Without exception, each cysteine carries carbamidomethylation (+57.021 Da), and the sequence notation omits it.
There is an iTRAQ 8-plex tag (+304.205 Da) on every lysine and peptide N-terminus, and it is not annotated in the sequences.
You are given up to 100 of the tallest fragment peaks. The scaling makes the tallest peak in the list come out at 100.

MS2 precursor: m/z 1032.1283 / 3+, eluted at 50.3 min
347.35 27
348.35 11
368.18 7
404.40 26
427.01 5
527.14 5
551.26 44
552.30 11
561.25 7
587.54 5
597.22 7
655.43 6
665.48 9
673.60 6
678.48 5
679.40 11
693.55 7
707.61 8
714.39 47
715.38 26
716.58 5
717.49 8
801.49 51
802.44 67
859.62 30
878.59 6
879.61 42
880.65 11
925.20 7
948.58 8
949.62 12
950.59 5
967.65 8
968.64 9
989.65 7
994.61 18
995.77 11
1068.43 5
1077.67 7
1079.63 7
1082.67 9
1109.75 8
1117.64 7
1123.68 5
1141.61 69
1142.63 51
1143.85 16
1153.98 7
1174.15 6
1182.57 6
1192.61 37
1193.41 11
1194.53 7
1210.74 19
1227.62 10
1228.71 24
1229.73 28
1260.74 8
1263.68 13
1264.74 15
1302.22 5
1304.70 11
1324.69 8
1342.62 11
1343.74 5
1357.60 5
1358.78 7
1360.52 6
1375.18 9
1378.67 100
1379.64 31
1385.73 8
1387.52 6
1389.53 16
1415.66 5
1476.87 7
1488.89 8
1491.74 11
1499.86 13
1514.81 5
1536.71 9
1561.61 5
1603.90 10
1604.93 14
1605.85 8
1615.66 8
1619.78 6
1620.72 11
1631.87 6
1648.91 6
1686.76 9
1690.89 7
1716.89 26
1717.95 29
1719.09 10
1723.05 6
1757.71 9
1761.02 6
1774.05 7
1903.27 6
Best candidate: VGW(+31.99)SIDFSCSQLGEDEFSYGFDGR
Confidence: highly likely
Modified residues: dioxidation on W3
Calculated monoisotopic mass: 3093.3605 Da
Mass error: +0.8 ppm
Explained intensity: 62%
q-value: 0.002
Observed mass: 3093.363 Da
Identified fragments: 1378.67: y12; 1141.61: b7; 802.44: b11²⁺; 1142.63: b7 iso1; 801.49: y7; 714.39: y6; 551.26: y5; 879.61: b5; 1192.61: y10; 1379.64: y12 iso1; 1717.95: b12 iso1; 347.35: y3; 404.40: b1; 715.38: y6 iso1; 1716.89: b12; 1228.71: b8; 1210.74: b8-H2O; 994.61: b6; 1263.68: b19-H2O²⁺; 1193.41: y10 iso1; 880.65: b5 iso1; 995.77: b6 iso1; 679.40: b3; 552.30: y5 iso1; 1491.74: y13; 1304.70: y11-NH3; 1603.90: b11; 968.64: y17-H2O²⁺; 948.58: y8; 1077.67: y9; 1774.05: b13; 878.59: b13-H2O²⁺; 1619.78: y14; 1123.68: b7-H2O

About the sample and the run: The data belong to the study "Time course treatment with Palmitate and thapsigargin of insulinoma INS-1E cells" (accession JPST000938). The sample material stems from Rattus rattus. Experimental condition: material: INS-1E insulinoma cells; strain: INS-1E. Protein cleavage by trypsin. The fragmentation method was CID, and the measurements were made on LTQ Orbitrap Velos. Fragment masses are of low resolution, good to about 0.5 m/z.